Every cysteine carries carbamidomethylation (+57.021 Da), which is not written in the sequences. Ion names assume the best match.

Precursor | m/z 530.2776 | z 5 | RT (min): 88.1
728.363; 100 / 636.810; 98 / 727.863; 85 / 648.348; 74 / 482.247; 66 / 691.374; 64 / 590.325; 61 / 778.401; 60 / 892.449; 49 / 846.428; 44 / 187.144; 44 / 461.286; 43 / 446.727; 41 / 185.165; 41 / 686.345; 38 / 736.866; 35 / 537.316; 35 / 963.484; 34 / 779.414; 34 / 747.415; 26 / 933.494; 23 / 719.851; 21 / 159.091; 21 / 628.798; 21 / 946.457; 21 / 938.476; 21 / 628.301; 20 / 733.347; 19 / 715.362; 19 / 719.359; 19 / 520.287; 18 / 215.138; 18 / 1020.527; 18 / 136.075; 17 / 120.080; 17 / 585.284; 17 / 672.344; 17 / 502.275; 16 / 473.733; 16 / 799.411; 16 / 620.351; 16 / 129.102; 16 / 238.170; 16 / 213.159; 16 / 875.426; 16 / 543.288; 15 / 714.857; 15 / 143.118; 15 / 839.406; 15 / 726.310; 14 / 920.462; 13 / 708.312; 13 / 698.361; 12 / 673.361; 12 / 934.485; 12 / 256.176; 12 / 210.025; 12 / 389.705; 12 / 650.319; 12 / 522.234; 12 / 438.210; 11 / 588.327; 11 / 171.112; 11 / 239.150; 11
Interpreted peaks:
y4 461.286
y5 +E 590.325
y6 +T 691.374
y7 +S 778.401
y7^2+ 389.705
y8 +N 892.449
y8^2+ 446.727
y9 +A 963.484
y9^2+ 482.247
y11^2+ +IV 588.327
y15^3+ 543.288
b2 +VR 256.176
b4 +YT 520.287
b5 +Q 648.348
b6 +V 747.415
b7 +W 933.494
b8 +S 1020.527
b10^2+ +HD 636.810
b11^2+ +V 686.345
b12^2+ +T 736.866
y1-H2O 129.102
y6-H2O 673.361
y8-NH3 875.426
y8-NH3^2+ 438.210
y9-NH3 946.457
y9-NH3^2+ 473.733
b2-H2O 238.170
b2-NH3 239.150
b2-NH3^2+ 120.080
b4-H2O 502.275
b10-NH3^2+ 628.301
b12-H2O^2+ 727.863
b12-NH3^2+ 728.363
a5 620.351
internal VA-CO 143.118
internal VA 171.112
internal IV-CO 185.165
internal TI-CO 187.144
internal IV 213.159
internal TI 215.138
imm Y 136.075
imm W 159.091
b10-NH3^2+ iso1 628.798
Candidate: VRYTQVWSHDVTIVANSTEASRK [very high]
Elemental formula: C115H183N35O37
Calculated mass: 2646.3514 Da
Precursor mass error: +0.1 ppm
Intensity explained: 78%
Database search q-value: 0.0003
Observed mass: 2646.352 Da

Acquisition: Protease: trypsin. The fragmentation method was HCD, and the measurements were made on Orbitrap Fusion.